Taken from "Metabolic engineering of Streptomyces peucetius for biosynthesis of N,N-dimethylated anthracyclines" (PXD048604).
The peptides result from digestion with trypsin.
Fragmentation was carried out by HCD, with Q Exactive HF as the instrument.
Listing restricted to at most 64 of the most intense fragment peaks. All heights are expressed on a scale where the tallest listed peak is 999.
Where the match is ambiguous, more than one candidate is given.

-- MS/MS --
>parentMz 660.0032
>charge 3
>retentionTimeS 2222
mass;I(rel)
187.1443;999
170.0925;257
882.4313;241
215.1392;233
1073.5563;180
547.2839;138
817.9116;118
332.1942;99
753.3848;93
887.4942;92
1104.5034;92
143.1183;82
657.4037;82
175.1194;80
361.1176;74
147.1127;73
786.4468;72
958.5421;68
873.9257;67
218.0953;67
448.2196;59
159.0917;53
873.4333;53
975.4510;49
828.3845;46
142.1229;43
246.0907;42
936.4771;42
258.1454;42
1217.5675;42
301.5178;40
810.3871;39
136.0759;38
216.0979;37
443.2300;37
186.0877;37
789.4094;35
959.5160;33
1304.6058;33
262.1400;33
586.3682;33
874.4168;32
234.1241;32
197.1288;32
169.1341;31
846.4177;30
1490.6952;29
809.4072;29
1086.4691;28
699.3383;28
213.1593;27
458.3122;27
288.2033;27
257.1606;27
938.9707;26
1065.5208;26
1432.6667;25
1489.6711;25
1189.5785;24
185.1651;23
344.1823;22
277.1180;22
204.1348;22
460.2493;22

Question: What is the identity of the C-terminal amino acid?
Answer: It is lysine (K).

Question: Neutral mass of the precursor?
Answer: 1976.988 Da; that is (m/z − 1.00728) times 3.

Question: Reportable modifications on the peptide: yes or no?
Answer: No, nothing to report.

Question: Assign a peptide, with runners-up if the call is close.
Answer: TLEEGQRVEFEISQGQK 99%

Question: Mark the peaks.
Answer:
* 147.1127 = y1
* 332.1942 = y3
* 460.2493 = y4
* 547.2839 = y5
* 789.4094 = y7
* 936.4771 = y8
* 1065.5208 = y9
* 753.3848 = y13^2
* 817.9116 = y14^2
* 882.4313 = y15^2
* 938.9707 = y16^2
* 215.1392 = b2
* 344.1823 = b3
* 1189.5785 = b10
* 257.1606 = y2-18
* 258.1454 = y2-17
* 443.2300 = y4-17
* 873.4333 = y15-18^2
* 873.9257 = y15-17^2
* 197.1288 = b2-18
* 187.1443 = a2
* 186.0877 = internal GQ
* 216.0979 = internal SQ
* 277.1180 = internal EF

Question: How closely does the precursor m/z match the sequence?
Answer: The mass error is +3.8 ppm, as the calculated m/z is 660.0007.